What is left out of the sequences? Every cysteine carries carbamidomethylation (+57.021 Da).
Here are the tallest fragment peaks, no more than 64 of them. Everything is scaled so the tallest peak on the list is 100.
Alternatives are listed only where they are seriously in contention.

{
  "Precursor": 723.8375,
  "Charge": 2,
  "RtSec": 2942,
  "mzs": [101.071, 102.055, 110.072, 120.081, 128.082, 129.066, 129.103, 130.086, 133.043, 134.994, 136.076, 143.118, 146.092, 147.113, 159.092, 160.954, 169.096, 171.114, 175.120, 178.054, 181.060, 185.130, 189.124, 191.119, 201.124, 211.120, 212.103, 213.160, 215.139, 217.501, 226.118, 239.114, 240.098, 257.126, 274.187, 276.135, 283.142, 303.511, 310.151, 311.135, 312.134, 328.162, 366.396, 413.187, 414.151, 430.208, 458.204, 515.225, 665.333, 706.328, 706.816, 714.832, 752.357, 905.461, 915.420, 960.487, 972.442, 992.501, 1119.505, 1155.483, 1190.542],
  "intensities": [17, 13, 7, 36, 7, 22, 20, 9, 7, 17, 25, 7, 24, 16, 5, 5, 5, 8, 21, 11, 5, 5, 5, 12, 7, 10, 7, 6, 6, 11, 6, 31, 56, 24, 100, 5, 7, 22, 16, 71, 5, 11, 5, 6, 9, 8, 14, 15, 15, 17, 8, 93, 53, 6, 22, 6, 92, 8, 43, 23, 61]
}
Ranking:
* QQAFGYSFEDVR: 99%
Modifications: none
Monoisotopic mass: 1445.6575 Da
Intensity explained: 71%
Cleavages seen: 8 of 11
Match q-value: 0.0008
Order not fixed by the main ion series: F8-D10
Explained peaks: y1 175.120; y2 274.187; y5 665.333; y6 752.357; y7 915.420; y8 972.442; y9 1119.505; y10 1190.542; b2 257.126; b3 328.162; b2-H2O 239.114; b2-NH3 240.098; b3-H2O 310.151; b3-NH3 311.135; b4-NH3 458.204; b5-NH3 515.225; b10-H2O 1155.483; a1 101.071; parent-H2O(2+) 714.832; int(AFG) 276.135; imm. E 102.055; imm. F 120.081; imm. Y 136.076

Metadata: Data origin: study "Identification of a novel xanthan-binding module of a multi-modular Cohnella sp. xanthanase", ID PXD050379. The sample derives from Cohnella sp. Experimental condition: strain: 56 VKM B-36720; genome: JAZDQE000000000; material: culture supernatant (secretome); extract: in-gel tryptic digest. The proteins had been digested by trypsin. Instrument and fragmentation method: Q Exactive HF, HCD.